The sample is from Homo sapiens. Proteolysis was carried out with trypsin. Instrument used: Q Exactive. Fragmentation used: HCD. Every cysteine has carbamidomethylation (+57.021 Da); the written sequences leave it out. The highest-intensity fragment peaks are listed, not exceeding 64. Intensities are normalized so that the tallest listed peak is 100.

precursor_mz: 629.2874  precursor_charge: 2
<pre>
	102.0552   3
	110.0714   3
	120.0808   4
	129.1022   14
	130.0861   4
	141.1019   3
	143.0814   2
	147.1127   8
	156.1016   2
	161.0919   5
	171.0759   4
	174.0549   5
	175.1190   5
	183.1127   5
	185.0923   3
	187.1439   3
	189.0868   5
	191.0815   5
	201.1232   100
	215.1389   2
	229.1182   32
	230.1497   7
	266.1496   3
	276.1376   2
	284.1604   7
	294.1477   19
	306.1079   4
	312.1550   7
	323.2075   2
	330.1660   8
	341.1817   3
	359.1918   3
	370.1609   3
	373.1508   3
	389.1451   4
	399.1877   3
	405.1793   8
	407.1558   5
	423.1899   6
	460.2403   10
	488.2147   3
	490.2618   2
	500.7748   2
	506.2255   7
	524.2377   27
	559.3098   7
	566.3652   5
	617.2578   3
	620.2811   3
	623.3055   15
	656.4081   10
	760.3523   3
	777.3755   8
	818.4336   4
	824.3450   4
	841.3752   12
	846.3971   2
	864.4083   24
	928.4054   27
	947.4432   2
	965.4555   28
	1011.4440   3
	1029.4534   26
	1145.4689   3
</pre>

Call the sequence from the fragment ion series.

The precursor appears at m/z 629.2874 with charge 2+; its neutral mass is 1256.560 Da.

From the C-terminus, the y series, with water plus one proton (19.018) as its origin:
y1 147.1127: +128.0949 = K
y2 294.1477: +147.0350 = M(+15.99)
y3 423.1899: +129.0422 = E
y4 524.2377: +101.0478 = T
y5 623.3055: +99.0678 = V
y 841.3752: +218.0697 = maybe A + M(+15.99), or M + S; order not shown
y 928.4054: +87.0302 = S
y 1029.4534: +101.0480 = T
Gap between the last y ion and the whole peptide (MH+): 228.11 = maybe D + L/I, or E + V; order not shown

b ions in order from the N-terminus, measured from a proton (1.007):
b2 229.1182: +228.1109 = maybe D + L/I, or E + V, or M + P; order not shown
b3 330.1660: +101.0478 = T

Putting the steps together: [228.1109]TS[218.0697]VTEM(ox)K. This is not a full sequence.

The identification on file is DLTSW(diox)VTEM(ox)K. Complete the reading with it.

DL accounts for the 228.1109 gap (calc. 228.111).
W(diox) accounts for the 218.0697 gap (calc. 218.069).
The peptide's calculated mass is 1256.559 Da.

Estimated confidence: 90%
Annotation:
ion	m/z
immonium E	102.0552
y1-H2O	129.1022
y1-NH3	130.0861
y1	147.1127
TS-CO internal	161.0919
TS-H2O internal	171.0759
LT-CO internal	187.1439
TS internal	189.0868
a2	201.1232
LT internal	215.1389
b2	229.1182
y2-CH4SO	230.1497
y2-H2O	276.1376
y2	294.1477
SW(diox) internal	306.1079
y5^2	312.1550
b3	330.1660
y3-CH4SO	359.1918
TSW(diox)-H2O internal	389.1451
b4-H2O	399.1877
y3-H2O	405.1793
TSW(diox) internal	407.1558
y3	423.1899
y4-CH4SO	460.2403
y4-H2O	506.2255
y4	524.2377
y5-CH4SO	559.3098
b5-H2O	617.2578
p-H2O^2	620.2811
y5	623.3055
y6-CH4SO	777.3755
y6-NH3	824.3450
y6	841.3752
y7-CH4SO	864.4083
y7	928.4054
y8-CH4SO	965.4555
y8-H2O	1011.4440
y8	1029.4534